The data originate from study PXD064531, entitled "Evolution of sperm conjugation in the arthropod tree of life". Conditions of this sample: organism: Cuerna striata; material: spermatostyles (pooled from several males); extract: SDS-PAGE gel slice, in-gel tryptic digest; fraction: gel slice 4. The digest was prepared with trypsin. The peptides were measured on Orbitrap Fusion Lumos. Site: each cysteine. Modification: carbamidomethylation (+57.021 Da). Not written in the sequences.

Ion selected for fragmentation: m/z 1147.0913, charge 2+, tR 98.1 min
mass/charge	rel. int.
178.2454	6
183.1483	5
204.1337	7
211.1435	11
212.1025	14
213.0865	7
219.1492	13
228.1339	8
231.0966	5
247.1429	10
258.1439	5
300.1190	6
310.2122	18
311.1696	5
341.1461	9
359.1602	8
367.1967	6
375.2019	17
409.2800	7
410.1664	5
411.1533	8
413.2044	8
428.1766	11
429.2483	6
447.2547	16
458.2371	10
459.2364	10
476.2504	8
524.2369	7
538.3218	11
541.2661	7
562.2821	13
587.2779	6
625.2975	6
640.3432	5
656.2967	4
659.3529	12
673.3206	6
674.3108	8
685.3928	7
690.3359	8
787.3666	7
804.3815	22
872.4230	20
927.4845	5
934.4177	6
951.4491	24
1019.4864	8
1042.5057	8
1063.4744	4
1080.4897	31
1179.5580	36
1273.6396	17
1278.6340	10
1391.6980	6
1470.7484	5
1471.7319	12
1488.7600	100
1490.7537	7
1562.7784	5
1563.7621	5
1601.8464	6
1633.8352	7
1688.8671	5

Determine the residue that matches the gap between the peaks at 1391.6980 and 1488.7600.
Observed 97.0620, residue mass 97.0528, matched to proline (P).

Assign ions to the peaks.
447.2547 (y4+), 562.2821 (y5+), 690.3359 (y6+), 804.3815 (y7+), 951.4491 (y8+), 1080.4897 (y9+), 1179.5580 (y10+), 1278.6340 (y11+), 1391.6980 (y12+), 1488.7600 (y13+), 1601.8464 (y14+), 1688.8671 (y15+), 247.1429 (b2+), 375.2019 (b3+), 476.2504 (b4+), 258.1439 (y2-NH3+), 429.2483 (y4-H2O+), 673.3206 (y6-NH3+), 934.4177 (y8-NH3+), 1063.4744 (y9-NH3+), 1470.7484 (y13-H2O+), 1471.7319 (y13-NH3+), 458.2371 (b4-H2O+), 587.2779 (b5-H2O+), 674.3108 (b6-H2O+), 219.1492 (a2+), 183.1483 (internal LP-CO), 211.1435 (internal LP), 213.0865 (internal TE-H2O), 228.1339 (internal VQ), 231.0966 (internal TE), 310.2122 (internal PLV), 409.2800 (internal PLVV), 538.3218 (internal PLVVE), 685.3928 (internal PLVVEF)

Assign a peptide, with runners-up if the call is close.
FVQTESLPLVVEFNQDTAQK (secure, 99%)

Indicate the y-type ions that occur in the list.
y4, y5, y6, y7, y8, y9, y10, y11, y12, y13, y14 and y15.

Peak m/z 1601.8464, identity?
The annotation at m/z 1601.8464 is y14+, which stands for the last 14 residues (LPLVVEFNQDTAQK), charge 1+.

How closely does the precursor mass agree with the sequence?
Theoretical m/z 1147.0892; mass error +1.9 ppm.